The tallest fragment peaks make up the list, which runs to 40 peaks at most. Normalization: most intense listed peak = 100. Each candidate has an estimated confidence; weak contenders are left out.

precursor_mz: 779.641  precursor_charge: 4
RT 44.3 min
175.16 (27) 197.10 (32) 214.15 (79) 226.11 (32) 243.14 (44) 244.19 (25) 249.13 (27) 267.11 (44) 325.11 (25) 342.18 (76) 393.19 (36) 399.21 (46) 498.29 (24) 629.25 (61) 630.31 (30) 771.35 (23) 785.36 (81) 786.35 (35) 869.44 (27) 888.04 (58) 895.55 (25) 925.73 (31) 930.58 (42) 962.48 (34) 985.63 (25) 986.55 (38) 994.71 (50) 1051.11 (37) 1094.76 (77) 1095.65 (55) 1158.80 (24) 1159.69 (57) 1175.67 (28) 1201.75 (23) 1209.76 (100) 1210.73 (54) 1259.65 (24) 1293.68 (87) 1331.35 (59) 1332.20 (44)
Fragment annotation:
mz,ion
175.16,y_1 +R
399.21,y_3 +SH
498.29,y_4 +V
629.25,y_5 +M
785.36,y_7 +GV
393.19,y_7²⁺
930.58,y_17²⁺
994.71,y_18²⁺ +Q
1051.11,y_19²⁺ +I
1094.76,y_20²⁺ +S
1209.76,y_22²⁺ +TE
1331.35,y_25²⁺ +GSV
888.04,y_25³⁺
925.73,y_26³⁺ +I
214.15,b_2 +VN
342.18,b_3 +Q
985.63,y_18-H2O²⁺
197.10,b_2-NH3
325.11,b_3-NH3
1158.80,y_21²⁺ or y_10
630.31,y_5 M+1
786.35,y_7 M+1
Possible peptides: {"VNQIGSVTESIQACKLAQSNGW[Oxidation]GVMVSHR": 0.80, "VNQIGSVTESIQACKLAQSNGWGVM[Oxidation]VSHR": 0.15}
Too few site-determining ions to place the modification firmly.
Source protein: Beta-enolase (ENO3, P13929)
Residues: 344-372
Species: Homo sapiens

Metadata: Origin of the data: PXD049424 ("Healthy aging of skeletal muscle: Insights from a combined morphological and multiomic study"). The sample was taken from Homo sapiens. Recorded for this sample: material: skeletal muscle biopsy; clinical group: healthy (no neuromuscular disorder); extract: whole tissue protein lysate, tryptic digest. The enzyme used for digestion was trypsin. Spectra from Orbitrap Fusion Lumos, fragmentation method HCD. Fragment masses are of low resolution, good to about 0.5 m/z.